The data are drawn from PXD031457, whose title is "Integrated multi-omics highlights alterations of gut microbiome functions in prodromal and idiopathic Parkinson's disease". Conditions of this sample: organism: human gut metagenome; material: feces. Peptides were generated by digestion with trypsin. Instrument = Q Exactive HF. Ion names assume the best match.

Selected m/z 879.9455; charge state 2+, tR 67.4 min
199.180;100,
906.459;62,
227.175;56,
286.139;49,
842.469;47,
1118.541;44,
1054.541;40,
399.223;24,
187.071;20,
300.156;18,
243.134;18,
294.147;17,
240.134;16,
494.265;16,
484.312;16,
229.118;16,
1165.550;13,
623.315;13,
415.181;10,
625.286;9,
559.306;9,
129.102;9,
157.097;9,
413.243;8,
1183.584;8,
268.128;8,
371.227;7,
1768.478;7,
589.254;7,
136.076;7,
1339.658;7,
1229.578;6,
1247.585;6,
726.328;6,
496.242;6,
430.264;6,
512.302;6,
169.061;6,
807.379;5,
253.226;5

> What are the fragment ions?
294.15 = y2, 494.27 = y4, 623.32 = y5, 906.46 = y8, 1118.54 = y10, 1247.59 = y11, 227.18 = b2, 413.24 = b4, 512.30 = b5, 129.10 = y1-H2O, 430.26 = y4-CH4SO, 559.31 = y5-CH4SO, 1054.54 = y10-CH4SO, 1183.58 = y11-CH4SO, 1229.58 = y11-H2O, 199.18 = a2, 484.31 = a5, 157.10 = int. GV, 169.06 = int. EG-H2O, 187.07 = int. EG, 229.12 = int. VE, 243.13 = int. IE, 268.13 = int. EGV-H2O, 286.14 = int. EGV, 300.16 = int. IEG, 399.22 = int. IEGV, 415.18 = int. EGVE, 496.24 = int. PDPSV, 625.29 = int. PDPSVE

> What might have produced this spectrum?
1. LIEGVEPDPSVETVM(+15.99)K: firm

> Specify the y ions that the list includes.
y2, y4, y5, y8, y10 and y11.